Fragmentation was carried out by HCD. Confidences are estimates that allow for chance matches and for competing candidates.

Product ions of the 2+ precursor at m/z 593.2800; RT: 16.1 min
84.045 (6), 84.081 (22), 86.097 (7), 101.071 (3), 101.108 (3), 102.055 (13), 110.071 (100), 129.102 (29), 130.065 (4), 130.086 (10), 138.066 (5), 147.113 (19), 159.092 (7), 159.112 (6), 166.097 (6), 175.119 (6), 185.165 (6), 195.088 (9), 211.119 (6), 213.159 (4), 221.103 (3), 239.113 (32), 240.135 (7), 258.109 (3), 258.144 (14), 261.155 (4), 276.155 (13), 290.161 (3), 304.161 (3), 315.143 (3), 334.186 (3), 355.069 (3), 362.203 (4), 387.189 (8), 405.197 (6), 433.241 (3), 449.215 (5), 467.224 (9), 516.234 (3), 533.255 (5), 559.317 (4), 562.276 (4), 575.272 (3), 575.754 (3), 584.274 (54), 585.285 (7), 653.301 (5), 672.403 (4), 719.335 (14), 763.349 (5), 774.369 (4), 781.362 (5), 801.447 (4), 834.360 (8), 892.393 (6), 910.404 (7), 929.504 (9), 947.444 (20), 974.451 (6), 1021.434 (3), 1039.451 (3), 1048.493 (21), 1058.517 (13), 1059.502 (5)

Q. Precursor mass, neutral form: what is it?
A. M = (m/z − 1.00728) × 2 = 1184.545 Da.

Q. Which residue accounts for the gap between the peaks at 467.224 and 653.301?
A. Gap 186.077: tryptophan (W), residue mass 186.079.

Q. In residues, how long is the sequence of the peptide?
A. 9 residues in total.

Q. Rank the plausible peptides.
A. HTLDWQEEK, 99%

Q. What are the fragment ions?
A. 84.045 Imm-E-H2O | 84.081 Imm-K-NH3 | 86.097 Imm-L/I | 101.071 Imm-Q | 101.108 Imm-K | 102.055 Imm-E | 110.071 Imm-H | 129.102 y1-H2O | 130.086 y1-NH3 | 147.113 y1 | 159.092 Imm-W | 211.119 a2 | 221.103 b2-H2O | 239.113 b2 | 258.109 internal QE | 258.144 y2-H2O | 276.155 y2 | 315.143 internal WQ | 334.186 b3-H2O | 387.189 y3-H2O | 405.197 y3 | 449.215 b4-H2O | 467.224 b4 | 516.234 y4-NH3 | 533.255 y4 | 584.274 prec-H2O²⁺ | 653.301 b5 | 719.335 y5 | 763.349 b6-H2O | 781.362 b6 | 834.360 y6 | 892.393 b7-H2O | 910.404 b7 | 947.444 y7 | 1021.434 b8-H2O | 1039.451 b8 | 1048.493 y8

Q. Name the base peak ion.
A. m/z 110.071 corresponds to Imm-H, i.e. the immonium ion of histidine.

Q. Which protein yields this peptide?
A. Cyclin-G-associated kinase (GAK, O14976), residues 793 to 801.

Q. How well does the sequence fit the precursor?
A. The mass error is -0.6 ppm, as the calculated m/z is 593.2804.